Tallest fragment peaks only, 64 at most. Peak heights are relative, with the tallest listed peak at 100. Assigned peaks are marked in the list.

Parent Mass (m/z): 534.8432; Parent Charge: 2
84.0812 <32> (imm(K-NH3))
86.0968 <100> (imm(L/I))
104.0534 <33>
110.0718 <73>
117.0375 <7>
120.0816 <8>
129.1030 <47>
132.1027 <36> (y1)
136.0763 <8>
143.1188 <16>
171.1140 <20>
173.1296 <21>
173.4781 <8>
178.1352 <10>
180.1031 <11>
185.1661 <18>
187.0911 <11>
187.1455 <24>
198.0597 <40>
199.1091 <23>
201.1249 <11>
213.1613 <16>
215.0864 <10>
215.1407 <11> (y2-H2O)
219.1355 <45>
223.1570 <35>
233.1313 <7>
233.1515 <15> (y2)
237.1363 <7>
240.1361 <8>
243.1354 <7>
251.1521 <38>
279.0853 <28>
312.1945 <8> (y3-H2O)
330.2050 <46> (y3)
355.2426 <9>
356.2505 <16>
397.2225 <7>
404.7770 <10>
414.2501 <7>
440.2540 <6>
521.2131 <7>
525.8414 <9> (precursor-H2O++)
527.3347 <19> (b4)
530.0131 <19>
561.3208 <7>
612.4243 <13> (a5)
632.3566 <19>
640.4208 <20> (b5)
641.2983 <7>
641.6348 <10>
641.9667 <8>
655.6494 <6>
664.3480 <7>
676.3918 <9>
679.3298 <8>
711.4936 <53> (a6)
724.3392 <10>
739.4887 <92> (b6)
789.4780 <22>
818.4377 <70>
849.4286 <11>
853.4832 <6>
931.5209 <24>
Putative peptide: RLKELVPTL
Conf.: high, 99%
Modifications: none
Theoretical neutral mass: 1067.6703 Da
Precursor mass error: +1.5 ppm
Intensity explained: 34%
Cleavages seen: 5 of 8
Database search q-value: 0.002
Species: Homo sapiens

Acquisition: Sample organism: Homo sapiens. The sample: run type: fraction series; strain: SK-N-MC expressing HLA-A*02:01; material: cells; health: Ewing sarcoma; treatment: interferon gamma; dose: 100 IU/mL; time: 24 h; extract: HLA class I peptides (bb7.2 immunoprecipitation); fraction: 3. Take into account that no protease digestion was applied to these peptides. MS2 spectra: HCD, acquired on Orbitrap Fusion.